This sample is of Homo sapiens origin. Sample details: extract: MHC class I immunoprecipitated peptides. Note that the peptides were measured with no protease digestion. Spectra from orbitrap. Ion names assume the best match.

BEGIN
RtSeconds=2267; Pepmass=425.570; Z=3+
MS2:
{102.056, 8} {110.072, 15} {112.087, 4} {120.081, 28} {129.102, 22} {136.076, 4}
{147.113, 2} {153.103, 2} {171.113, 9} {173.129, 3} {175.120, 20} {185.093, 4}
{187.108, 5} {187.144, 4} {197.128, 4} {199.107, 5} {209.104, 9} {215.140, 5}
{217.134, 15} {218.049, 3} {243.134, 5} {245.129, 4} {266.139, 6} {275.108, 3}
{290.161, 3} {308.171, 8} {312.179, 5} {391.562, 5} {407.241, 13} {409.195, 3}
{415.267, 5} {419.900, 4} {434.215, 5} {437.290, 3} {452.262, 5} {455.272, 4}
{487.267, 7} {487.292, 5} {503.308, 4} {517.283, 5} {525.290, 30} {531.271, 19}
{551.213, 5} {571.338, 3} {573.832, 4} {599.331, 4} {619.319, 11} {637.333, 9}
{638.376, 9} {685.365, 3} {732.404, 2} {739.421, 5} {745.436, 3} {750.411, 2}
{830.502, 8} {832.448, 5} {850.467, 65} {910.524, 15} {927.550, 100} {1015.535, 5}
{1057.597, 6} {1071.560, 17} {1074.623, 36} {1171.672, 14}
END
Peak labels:
ion	m/z
y1 +R	175.120
y2 +H	312.179
y4 +VN	525.290
y5 +L	638.376
y6 +T	739.421
b2 +HA	209.104
b3 +V	308.171
b4 +V	407.241
b6 +ET	637.333
b7 +L	750.411
y3-NH3	409.195
b3-H2O	290.161
b6-H2O	619.319
b7-H2O	732.404
prec-NH3+++	419.900
imm E	102.056
imm H	110.072
imm R-NH3	112.087
Best candidate: HAVVETLVNHR
Certainty: near certain
Modifications: none
Formula: C55H91N19O16
Theoretical neutral mass: 1273.6891 Da
Share of listed intensity explained: 25%
Bonds covered: 8 of 10
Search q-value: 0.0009
Taxon: Homo sapiens
Neutral mass: 1273.688 Da